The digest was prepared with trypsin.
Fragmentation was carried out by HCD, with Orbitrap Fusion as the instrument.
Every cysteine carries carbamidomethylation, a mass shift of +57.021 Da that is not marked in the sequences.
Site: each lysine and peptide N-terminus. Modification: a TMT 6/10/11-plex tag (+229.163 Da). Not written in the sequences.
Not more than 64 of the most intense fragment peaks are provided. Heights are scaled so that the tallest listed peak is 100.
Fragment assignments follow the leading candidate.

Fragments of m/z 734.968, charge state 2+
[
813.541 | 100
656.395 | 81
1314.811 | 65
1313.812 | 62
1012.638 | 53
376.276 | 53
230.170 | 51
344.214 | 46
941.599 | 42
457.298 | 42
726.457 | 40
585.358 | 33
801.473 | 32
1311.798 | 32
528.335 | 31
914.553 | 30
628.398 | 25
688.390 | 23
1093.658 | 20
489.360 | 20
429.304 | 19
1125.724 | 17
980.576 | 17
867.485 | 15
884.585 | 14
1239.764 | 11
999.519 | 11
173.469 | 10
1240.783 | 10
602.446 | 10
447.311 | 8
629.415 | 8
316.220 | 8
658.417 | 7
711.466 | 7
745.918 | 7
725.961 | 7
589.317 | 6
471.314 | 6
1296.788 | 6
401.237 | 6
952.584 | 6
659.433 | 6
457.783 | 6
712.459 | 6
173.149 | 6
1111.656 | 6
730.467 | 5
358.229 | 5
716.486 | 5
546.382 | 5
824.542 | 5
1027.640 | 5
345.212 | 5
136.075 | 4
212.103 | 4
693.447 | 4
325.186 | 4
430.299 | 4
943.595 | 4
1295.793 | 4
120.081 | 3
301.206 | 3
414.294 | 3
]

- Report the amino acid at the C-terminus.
  K, lysine.

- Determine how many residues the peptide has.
  The peptide has 10 residues.

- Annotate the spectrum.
  376.276 is y(1) +K | 489.360 is y(2) +L | 602.446 is y(3) +L | 716.486 is y(4) +N | 813.541 is y(5) +P | 884.585 is y(6) +A | 941.599 is y(7) +G | 1012.638 is y(8) +A | 1125.724 is y(9) +I | 344.214 is b(1) +N | 457.298 is b(2) +I | 528.335 is b(3) +A | 585.358 is b(4) +G | 656.395 is b(5) +A | 867.485 is b(7) +PN | 980.576 is b(8) +L | 1093.658 is b(9) +L | 316.220 is a(1) | 429.304 is a(2) | 628.398 is a(5) | 952.584 is a(8) | 725.961 is parent-H2O^2+ | 726.457 is parent-NH3^2+ | 212.103 is int PN | 325.186 is int PNL | 230.170 is intact tag

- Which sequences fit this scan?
  NIAGAPNLLK
Match probability: 0.99